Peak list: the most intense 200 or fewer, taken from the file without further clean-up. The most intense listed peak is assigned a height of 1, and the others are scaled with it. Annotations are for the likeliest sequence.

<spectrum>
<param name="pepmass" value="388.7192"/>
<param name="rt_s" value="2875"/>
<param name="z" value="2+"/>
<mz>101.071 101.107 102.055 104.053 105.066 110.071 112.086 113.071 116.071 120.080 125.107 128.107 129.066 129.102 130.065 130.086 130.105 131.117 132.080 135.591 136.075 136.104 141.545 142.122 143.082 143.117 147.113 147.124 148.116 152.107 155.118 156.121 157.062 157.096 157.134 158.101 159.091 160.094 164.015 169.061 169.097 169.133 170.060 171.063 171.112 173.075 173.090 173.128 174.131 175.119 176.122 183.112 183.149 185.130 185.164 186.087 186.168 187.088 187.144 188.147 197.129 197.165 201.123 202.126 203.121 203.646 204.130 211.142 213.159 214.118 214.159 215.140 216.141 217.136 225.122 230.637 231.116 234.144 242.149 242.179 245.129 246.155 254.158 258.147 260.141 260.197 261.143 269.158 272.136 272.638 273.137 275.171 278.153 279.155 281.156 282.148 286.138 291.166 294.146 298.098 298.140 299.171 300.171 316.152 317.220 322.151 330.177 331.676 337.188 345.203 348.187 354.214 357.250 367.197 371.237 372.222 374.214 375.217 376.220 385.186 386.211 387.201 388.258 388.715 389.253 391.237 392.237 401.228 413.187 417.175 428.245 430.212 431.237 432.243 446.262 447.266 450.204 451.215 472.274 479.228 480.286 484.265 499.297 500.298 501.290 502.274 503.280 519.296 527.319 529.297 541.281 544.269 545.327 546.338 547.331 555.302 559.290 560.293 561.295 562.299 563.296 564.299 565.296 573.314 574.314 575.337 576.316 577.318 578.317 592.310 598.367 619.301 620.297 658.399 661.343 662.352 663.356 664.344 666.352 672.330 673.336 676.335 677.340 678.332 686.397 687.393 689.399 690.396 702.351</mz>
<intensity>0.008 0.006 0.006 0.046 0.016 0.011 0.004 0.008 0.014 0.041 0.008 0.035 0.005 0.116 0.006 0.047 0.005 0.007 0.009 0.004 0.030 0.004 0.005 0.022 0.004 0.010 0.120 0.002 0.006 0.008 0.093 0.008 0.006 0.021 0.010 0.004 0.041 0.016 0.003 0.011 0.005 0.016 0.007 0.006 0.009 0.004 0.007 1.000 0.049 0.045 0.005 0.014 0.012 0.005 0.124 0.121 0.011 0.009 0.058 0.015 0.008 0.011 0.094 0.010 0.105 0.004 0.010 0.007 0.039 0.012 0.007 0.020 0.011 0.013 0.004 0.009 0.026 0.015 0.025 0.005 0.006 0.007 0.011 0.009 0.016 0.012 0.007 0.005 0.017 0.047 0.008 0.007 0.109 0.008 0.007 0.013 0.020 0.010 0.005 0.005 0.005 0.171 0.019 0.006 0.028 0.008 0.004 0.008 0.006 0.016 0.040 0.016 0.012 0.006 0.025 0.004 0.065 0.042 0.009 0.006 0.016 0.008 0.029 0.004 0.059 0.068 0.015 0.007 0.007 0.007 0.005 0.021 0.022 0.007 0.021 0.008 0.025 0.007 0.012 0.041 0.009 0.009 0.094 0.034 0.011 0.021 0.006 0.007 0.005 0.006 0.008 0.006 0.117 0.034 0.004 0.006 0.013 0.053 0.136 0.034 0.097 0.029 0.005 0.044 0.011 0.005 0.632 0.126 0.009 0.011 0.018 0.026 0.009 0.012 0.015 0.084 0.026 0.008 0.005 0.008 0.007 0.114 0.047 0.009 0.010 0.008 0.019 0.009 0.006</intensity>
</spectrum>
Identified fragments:
147.113 y1
278.153 y2
391.237 y3
519.296 y4
576.316 y5
689.399 y6
345.203 y6++
201.123 b2
258.147 b3
129.102 y1-H2O
130.086 y1-NH3
260.141 y2-H2O
374.214 y3-NH3
502.274 y4-NH3
559.290 y5-NH3
183.112 b2-H2O
173.128 a2
143.117 int IG-CO
171.112 int IG
186.087 int GQ
242.149 int QL
299.171 int IGQ
430.212 int GQLM
101.071 imm Q
101.107 imm K
104.053 imm M
130.105 y1-H2O isotope
148.116 y1 isotope
174.131 a2 isotope
187.088 int GQ isotope
202.126 b2 isotope
279.155 y2 isotope
300.171 int IGQ isotope
392.237 y3 isotope
503.280 y4-NH3 isotope
577.318 y5 isotope
578.317 y5 2nd isotope
ID: SIGQLMK, 98%
Monoisotopic mass: 775.4262 Da | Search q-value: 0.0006 | Precursor neutral mass: 775.424 Da
Probable second peptide in the scan: RPFTAIMGGSK (3+, m/z 388.88): y2 234.144, y3 291.166, y4 348.187, b3 401.228, y5 479.228, b5 573.314, y6 592.310, b6 686.397

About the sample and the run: The peptides result from digestion with trypsin. Which instrument and fragmentation? Orbitrap Exploris 480 and HCD.